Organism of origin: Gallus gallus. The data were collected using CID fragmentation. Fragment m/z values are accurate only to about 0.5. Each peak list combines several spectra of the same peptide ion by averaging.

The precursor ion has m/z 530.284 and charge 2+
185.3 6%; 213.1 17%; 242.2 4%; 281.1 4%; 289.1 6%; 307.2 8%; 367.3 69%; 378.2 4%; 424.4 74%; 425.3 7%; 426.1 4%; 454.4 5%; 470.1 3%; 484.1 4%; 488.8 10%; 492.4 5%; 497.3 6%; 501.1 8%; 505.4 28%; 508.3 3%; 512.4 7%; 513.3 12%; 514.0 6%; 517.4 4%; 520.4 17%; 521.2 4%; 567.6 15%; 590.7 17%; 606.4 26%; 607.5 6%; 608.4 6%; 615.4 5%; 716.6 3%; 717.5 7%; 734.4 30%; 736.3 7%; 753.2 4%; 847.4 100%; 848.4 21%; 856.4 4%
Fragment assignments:
307.2  y3+ +CGK
378.2  y4+ +A
492.4  y5+ +N
606.4  y6+ +N
734.4  y7+ +Q
847.4  y8+ +I
424.4  y8++
213.1  b2+ +IV
454.4  b4+ +IQ
856.4  b8+
289.1  y3-H2O+
736.3  b7-NH3+
185.3  a2+
607.5  y6+ iso1
848.4  y8+ iso1
Proposed sequence: IVIQNNACGK
Confidence in the match: 99%
Elemental formula: C44H78N14O14S; Explained intensity: 55%; Protein: Mucin-5B (MUC5B, Q98UI9); Position in protein: 907-916